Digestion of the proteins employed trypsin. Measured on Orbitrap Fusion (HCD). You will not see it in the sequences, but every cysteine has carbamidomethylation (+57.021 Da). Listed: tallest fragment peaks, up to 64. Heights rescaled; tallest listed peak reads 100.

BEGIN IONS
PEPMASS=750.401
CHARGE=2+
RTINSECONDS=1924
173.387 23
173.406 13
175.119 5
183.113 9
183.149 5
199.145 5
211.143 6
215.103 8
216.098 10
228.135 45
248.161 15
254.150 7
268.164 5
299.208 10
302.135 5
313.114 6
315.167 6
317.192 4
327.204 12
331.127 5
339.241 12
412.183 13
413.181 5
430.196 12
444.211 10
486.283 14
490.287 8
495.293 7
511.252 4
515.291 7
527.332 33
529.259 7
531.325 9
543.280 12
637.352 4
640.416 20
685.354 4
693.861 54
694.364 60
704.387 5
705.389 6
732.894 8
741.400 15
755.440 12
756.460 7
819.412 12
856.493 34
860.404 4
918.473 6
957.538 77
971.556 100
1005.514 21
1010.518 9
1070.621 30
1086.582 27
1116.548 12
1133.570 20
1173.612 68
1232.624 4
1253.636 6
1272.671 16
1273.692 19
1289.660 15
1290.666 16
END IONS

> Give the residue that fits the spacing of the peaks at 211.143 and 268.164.
Measured gap 57.021 versus residue mass 57.021: a match to glycine (G).

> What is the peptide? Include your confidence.
LPGVQSVDVDLETK
Assignment confidence: confident, 99%

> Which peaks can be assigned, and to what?
183.149 → a(2)+
211.143 → b(2)+
248.161 → y(2)+
254.150 → int PGV
268.164 → b(3)+
302.135 → int SVD
315.167 → int VQS
430.196 → int QSVD
490.287 → y(4)+
495.293 → b(5)+
685.354 → y(13)-NH3++
693.861 → y(13)++
694.364 → y(13)++ M+1
704.387 → y(6)+
741.400 → p-H2O++
819.412 → y(7)+
918.473 → y(8)+
1005.514 → y(9)+
1010.518 → b(10)+
1116.548 → y(10)-NH3+
1133.570 → y(10)+
1232.624 → y(11)+
1289.660 → y(12)+
1290.666 → y(12)+ M+1
Likely also present: GAVVSDPETIATAIR (2+), giving y(1)+ 175.119, b(3)+ 228.135, b(4)+ 327.204, b(6)+ 529.259, y(5)+ 531.325, y(9)+ 971.556, y(10)+ 1086.582, y(11)+ 1173.612